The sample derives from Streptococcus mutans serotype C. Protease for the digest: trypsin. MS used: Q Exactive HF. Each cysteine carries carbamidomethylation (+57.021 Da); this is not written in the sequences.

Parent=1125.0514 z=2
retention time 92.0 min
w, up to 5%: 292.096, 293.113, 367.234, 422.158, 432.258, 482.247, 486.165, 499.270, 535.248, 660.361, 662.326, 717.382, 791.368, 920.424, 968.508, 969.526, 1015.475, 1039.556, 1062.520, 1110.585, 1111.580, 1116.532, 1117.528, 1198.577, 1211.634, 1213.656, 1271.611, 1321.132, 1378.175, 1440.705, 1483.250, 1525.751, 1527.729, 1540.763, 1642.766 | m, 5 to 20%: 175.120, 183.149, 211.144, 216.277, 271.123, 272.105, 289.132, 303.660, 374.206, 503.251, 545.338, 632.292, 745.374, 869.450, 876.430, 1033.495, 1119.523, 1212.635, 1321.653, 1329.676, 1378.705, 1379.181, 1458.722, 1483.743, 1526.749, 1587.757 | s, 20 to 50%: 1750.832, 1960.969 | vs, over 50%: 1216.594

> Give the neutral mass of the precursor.
2248.088 Da. Working: subtract the proton mass 1.00728 from the m/z, then multiply by 2.

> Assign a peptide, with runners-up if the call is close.
CKPIYEELPGWSEDITGVR (99%)

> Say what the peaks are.
* 175.120 = y1
* 183.149 = internal PI-CO
* 211.144 = internal PI
* 271.123 = b2-H2O
* 272.105 = b2-NH3
* 289.132 = b2
* 293.113 = internal YE
* 374.206 = internal PIY
* 422.158 = internal YEE
* 432.258 = y4
* 482.247 = b4-NH3
* 499.270 = b4
* 503.251 = internal PIYE
* 545.338 = y5
* 632.292 = internal PIYEE
* 660.361 = y6
* 662.326 = b5
* 745.374 = internal PIYEEL
* 791.368 = b6
* 876.430 = y8
* 920.424 = b7
* 1015.475 = b8-H2O
* 1033.495 = b8
* 1062.520 = y9
* 1116.532 = prec-NH3^2
* 1119.523 = y10
* 1198.577 = y11-H2O
* 1216.594 = y11
* 1329.676 = y12
* 1440.705 = y13-H2O
* 1458.722 = y13
* 1587.757 = y14
* 1750.832 = y15
* 1960.969 = y17

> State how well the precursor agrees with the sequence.
Referenced to the computed m/z of 1125.0490, the error is +2.1 ppm.